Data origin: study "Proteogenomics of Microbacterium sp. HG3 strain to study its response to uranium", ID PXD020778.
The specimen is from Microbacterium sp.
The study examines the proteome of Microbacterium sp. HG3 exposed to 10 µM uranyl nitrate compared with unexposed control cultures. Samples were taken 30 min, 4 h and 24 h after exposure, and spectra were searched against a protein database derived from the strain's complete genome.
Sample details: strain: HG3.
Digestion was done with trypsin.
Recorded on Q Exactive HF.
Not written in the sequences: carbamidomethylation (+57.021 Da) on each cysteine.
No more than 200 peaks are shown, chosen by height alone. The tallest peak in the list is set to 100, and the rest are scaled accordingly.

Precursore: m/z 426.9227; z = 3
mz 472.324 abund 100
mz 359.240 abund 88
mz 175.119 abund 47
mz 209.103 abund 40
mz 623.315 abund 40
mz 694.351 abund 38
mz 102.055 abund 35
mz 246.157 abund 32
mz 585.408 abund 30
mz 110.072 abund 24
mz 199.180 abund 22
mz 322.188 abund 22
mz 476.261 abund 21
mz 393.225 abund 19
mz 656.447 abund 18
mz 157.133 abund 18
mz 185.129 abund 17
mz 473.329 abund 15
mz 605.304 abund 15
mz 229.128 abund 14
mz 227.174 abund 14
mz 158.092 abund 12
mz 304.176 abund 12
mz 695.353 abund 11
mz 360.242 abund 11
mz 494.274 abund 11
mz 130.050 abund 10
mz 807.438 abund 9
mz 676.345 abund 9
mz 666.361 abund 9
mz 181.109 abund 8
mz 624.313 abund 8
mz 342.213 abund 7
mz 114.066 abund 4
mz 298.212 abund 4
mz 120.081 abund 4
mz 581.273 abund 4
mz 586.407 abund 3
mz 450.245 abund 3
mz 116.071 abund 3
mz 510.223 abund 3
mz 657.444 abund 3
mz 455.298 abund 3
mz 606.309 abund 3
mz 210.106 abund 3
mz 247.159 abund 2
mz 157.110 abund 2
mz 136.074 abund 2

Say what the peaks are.
y1 +R (175.119); y2 +A (246.157); y3 +L (359.240); y4 +L (472.324); y5 +L (585.408); y6 +A (656.447); b2 +HA (209.103); b3 +I (322.188); b4 +A (393.225); b5 +T (494.274); b6 +E (623.315); b7 +A (694.351); b8 +L (807.438); y1-H2O (157.110); y1-NH3 (158.092); y2-NH3 (229.128); y3-NH3 (342.213); y4-NH3 (455.298); b3-H2O (304.176); b5-H2O (476.261); b6-H2O (605.304); b7-H2O (676.345); a2 (181.109); a7 (666.361); int AI-CO (157.133); int AI (185.129); int LL-CO (199.180); int LL (227.174); int ALL (298.212); imm. E (102.055); imm. H (110.072); b2 iso1 (210.106); y2 iso1 (247.159); y3 iso1 (360.242); y4 iso1 (473.329); y5 iso1 (586.407); b6-H2O iso1 (606.309); b6 iso1 (624.313); y6 iso1 (657.444); b7 iso1 (695.353)

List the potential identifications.
HAIATEALLLAR
Match probability: 99%

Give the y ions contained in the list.
y1, y2, y3, y4, y5 and y6.